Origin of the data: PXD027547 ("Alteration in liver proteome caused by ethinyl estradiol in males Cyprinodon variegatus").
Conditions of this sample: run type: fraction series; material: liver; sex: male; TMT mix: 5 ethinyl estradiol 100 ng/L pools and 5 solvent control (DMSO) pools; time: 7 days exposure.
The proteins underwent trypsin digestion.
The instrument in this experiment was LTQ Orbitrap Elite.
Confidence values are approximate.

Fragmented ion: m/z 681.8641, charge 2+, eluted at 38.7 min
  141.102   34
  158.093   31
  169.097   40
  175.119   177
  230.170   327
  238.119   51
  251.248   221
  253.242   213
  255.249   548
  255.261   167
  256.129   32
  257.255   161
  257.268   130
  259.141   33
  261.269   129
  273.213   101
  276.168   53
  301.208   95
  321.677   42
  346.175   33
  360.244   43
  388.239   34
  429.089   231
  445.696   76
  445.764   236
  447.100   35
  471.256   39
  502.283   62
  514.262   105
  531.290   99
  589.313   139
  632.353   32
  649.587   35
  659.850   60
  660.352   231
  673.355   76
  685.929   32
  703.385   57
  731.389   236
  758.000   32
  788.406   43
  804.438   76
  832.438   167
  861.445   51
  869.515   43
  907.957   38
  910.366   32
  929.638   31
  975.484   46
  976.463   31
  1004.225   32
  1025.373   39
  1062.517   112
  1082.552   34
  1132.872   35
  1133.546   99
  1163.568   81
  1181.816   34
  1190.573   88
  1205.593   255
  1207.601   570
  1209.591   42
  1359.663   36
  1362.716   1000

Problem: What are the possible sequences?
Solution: {"(+229.16)-ASNSAATPASTR": "99%"}

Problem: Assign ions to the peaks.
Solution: y1-NH3 (158.093); y1 (175.119); cleaved tag (230.170); int(PAS-H2O) (238.119); int(PAS) (256.129); y2-NH3 (259.141); a1 (273.213); y2 (276.168); b1 (301.208); y3-NH3 (346.175); a2 (360.244); b2 (388.239); b3 (502.283); y5-NH3 (514.262); y5 (531.290); b4 (589.313); a5 (632.353); b5 (660.352); prec-NH3^2 (673.355); b6 (731.389); a7 (804.438); b7 (832.438); y9 (861.445); y10 (975.484); y11 (1062.517); prec (1362.716)

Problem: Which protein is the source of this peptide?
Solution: ATP-citrate synthase (A0A3Q2CBX8), residues 441 to 452 (shared; other genes: 1).